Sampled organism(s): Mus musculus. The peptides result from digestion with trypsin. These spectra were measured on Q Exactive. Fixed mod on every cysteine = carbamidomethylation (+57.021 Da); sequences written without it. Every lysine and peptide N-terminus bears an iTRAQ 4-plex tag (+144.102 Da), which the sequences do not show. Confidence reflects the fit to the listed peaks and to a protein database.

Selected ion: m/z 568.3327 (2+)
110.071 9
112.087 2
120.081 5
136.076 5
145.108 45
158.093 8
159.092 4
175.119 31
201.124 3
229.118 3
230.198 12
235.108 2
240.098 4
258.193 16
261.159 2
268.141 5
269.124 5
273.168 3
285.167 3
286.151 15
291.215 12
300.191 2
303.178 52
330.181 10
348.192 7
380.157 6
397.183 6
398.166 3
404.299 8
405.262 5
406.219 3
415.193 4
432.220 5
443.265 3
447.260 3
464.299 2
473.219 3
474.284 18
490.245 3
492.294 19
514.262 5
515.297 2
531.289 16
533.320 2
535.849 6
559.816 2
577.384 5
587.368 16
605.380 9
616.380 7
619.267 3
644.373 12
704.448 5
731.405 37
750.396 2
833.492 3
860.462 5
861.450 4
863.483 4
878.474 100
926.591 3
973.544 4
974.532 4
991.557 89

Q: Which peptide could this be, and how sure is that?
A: IFSIVEQR (99%)

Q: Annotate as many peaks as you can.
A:
112.087: Imm-R-NH3
120.081: Imm-F
145.108: intact tag
158.093: y1-NH3
175.119: y1
201.124: internal SI
229.118: internal VE
230.198: a1
235.108: internal FS
258.193: b1
285.167: y2-H2O
286.151: y2-NH3
300.191: internal SIV
303.178: y2
330.181: internal FSI-H2O
348.192: internal FSI
405.262: b2
415.193: y3-NH3
432.220: y3
447.260: internal FSIV
464.299: a3
474.284: b3-H2O
492.294: b3
514.262: y4-NH3
531.289: y4
559.816: precursor-NH3 2+
577.384: a4
587.368: b4-H2O
605.380: b4
644.373: y5
704.448: b5
731.405: y6
833.492: b6
860.462: y7-H2O
861.450: y7-NH3
878.474: y7